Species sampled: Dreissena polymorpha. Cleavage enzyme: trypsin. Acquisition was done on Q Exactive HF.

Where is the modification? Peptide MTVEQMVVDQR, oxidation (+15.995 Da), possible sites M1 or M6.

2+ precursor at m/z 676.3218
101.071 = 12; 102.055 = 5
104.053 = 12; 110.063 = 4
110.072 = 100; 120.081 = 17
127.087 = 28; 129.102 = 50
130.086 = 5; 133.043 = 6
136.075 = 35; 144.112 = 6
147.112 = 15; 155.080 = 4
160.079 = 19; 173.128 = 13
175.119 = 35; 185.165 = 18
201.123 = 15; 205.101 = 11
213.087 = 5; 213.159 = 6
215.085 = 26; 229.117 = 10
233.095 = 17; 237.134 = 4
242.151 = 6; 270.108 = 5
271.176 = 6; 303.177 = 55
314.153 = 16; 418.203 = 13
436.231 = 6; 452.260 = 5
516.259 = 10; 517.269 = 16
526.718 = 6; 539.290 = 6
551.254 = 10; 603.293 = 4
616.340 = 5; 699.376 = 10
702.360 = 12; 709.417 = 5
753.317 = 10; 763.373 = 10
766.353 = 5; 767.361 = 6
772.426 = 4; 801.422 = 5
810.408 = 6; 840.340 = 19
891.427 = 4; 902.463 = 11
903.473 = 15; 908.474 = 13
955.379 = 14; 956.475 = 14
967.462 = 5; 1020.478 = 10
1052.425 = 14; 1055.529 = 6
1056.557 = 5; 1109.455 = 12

M6 is the site: MTVEQM[Oxidation]VVDQR. The assignment to M6 agrees with b2 at 233.095, y6 at 763.373 and y8 at 1020.478, while the assignment to M1 does not.

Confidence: 0.99
Fragment matches: y1 = 175.119; y2 = 303.177; y3 = 418.203; y4 = 517.269; y5 = 616.340; y6 = 763.373; y7 = 891.427; y8 = 1020.478; b2 = 233.095; y6-64 = 699.376; y8-64 = 956.475; b2-18 = 215.085; b3-18 = 314.153; a2 = 205.101; Imm-Q = 101.071; Imm-E = 102.055; Imm-M = 104.053